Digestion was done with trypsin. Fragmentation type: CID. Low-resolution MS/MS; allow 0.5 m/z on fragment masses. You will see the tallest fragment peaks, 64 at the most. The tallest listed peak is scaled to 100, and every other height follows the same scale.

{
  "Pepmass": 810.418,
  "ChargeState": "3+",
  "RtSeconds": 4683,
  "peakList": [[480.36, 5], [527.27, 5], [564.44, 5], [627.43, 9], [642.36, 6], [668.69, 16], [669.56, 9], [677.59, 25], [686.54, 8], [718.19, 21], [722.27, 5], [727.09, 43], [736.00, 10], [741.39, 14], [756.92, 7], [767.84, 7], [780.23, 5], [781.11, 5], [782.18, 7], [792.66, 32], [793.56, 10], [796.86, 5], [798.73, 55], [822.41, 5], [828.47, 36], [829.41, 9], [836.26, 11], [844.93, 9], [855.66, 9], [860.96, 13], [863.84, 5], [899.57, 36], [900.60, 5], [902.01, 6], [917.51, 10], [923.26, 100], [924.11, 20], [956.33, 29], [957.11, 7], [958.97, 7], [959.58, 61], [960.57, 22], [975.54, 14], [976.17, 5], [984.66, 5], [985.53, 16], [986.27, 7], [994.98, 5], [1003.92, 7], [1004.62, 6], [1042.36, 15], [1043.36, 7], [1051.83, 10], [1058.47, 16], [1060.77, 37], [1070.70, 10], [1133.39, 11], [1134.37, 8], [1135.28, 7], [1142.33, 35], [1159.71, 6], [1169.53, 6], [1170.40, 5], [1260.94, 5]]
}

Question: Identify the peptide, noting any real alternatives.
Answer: DKGELVNNTVVTTVMSNFGLYK 99%

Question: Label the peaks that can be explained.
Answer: 627.43 y5 | 642.36 b6 | 677.59 b13-H2O++ | 686.54 b13++ | 727.09 b14-H2O++ | 736.00 b14++ | 741.39 y6 | 792.66 b15-H2O++ | 828.47 y7 | 829.41 y7 M+1 | 844.93 b16++ | 902.01 b17++ | 959.58 y8 | 960.57 y8 M+1 | 975.54 b18++ | 1003.92 b19++ | 1051.83 b20-H2O++ | 1058.47 y9 | 1060.77 b20++ | 1070.70 b10 | 1142.33 b21++ | 1159.71 y10 | 1169.53 b11 | 1170.40 b11 M+1

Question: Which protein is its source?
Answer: Phosphoglucosamine mutase (glmM, A0A1M6FJV8, Butyrivibrio fibrisolvens), residues 284 to 305.

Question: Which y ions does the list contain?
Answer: y5, y6, y7, y8, y9 and y10.